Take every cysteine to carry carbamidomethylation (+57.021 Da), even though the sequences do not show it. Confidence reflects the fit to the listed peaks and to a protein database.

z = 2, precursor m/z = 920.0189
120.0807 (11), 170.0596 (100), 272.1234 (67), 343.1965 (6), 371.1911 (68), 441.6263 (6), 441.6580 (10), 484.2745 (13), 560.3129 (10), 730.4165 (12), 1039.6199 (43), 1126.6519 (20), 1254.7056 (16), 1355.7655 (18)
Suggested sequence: [+43.0058]-DIVLTQSPVLAVSLGQR
Assignment confidence: strong, 85%
Lower-ranked matches: something else [very weak, 15%]
PTMs: carbamylation on the N-terminus
Molecular formula: C80H139N23O26
Monoisotopic mass: 1838.0262 Da
Mass error: -1.6 ppm
Intensity explained: 68%
Bonds covered: 8 of 16
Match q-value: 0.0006
Source protein: Ig-like domain-containing protein (ENSRNOG00000070134, A0A8I6GA77)
Species: Rattus norvegicus
Order not fixed by the main ion series: D1-I2, P8-L10, A11-V12, S13-R17
Peak identities: {"b2": 272.12, "a3": 343.20, "b3": 371.19, "b4": 484.27, "y5": 560.31, "y7": 730.42, "y10": 1039.62, "y11": 1126.65, "y12": 1254.71, "y13": 1355.77}

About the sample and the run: The analysed material came from Rattus norvegicus. Sample details: method: nanoLC-MS/MS, data-dependent acquisition, label-free. Proteins were proteolysed with trypsin.